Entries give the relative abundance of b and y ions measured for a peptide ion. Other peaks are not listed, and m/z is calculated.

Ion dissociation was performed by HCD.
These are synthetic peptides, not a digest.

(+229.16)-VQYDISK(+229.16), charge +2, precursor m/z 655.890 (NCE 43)
329.239	99 (b1)
376.276	46 (y1)
457.297	68 (b2)
463.308	60 (y2)
576.392	55 (y3)
620.361	9 (b3)
691.419	22 (y4)
735.387	100 (b4)
848.472	9 (b5)
854.482	18 (y5)
935.504	4 (b6)
982.541	13 (y6)

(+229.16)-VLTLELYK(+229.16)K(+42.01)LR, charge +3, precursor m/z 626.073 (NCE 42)
175.119	100 (y1)
288.203	11 (y2)
329.239	96 (b1)
408.287	5 (y4 2+)
442.323	48 (b2)
458.309	17 (y3)
489.819	13 (y5 2+)
543.370	69 (b3)
546.361	54 (y6 2+)
610.882	9 (y7 2+)
656.454	49 (b4)
667.424	19 (y8 2+)
709.955	42 (b8 2+)
717.948	42 (y9 2+)
774.490	74 (y10 2+)
785.497	85 (b5)
795.008	24 (b9 2+)
815.566	14 (y4)
851.550	24 (b10 2+)
898.581	29 (b6)
978.630	22 (y5)
1061.644	9 (b7)
1091.714	18 (y6)
1220.756	23 (y7)
1333.840	8 (y8)
1434.888	8 (y9)
1547.972	8 (y10)

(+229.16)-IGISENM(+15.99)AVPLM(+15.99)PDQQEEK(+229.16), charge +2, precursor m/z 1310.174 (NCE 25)
890.478	11 (y5)
1102.558	22 (y7)
1160.618	100 (b9)
1257.671	11 (b10)
1459.730	56 (y10)

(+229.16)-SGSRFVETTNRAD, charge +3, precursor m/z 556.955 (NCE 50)
134.045	42 (y1)
205.082	22 (y2)
309.182	100 (b4 2+)
317.202	60 (b1)
361.183	20 (y3)
374.224	76 (b2)
382.716	20 (b5 2+)
432.250	36 (b6 2+)
461.256	93 (b3)
475.226	31 (y4)
496.772	71 (b7 2+)
547.296	20 (b8 2+)
576.274	40 (y5)
654.841	29 (b10 2+)
677.321	69 (y6)
806.364	58 (y7)
905.432	29 (y8)
1052.501	24 (y9)

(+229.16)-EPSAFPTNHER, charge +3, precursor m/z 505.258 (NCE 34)
175.119	7 (y1)
221.114	1 (y3 2+)
278.135	2 (y4 2+)
304.162	4 (y2)
328.659	3 (y5 2+)
359.213	20 (b1)
377.186	43 (y6 2+)
441.220	6 (y3)
450.720	5 (y7 2+)
456.266	1 (b2)
543.298	19 (b3)
555.263	15 (y4)
578.281	1 (y10 2+)
614.335	100 (b4)
656.311	26 (y5)
753.364	79 (y6)
761.403	27 (b5)
900.432	3 (y7)

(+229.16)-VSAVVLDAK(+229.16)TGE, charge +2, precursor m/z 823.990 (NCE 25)
329.239	66 (b1)
416.271	26 (b2)
487.308	27 (b3)
586.376	55 (b4)
671.429	96 (b9 2+)
685.445	47 (b5)
721.953	55 (b10 2+)
734.425	96 (y5)
750.464	48 (b11 2+)
798.529	38 (b6)
849.452	40 (y6)
913.556	100 (b7)
962.536	44 (y7)
1061.604	56 (y8)
1160.672	20 (y9)
1318.742	45 (y11)

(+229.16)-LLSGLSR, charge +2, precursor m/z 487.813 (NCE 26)
175.119	100 (y1)
262.151	7 (y2)
343.254	57 (b1)
432.257	11 (y4)
456.338	33 (b2)
519.289	33 (y5)
543.370	17 (b3)
600.392	51 (b4)
632.373	75 (y6)
713.476	97 (b5)
800.508	80 (b6)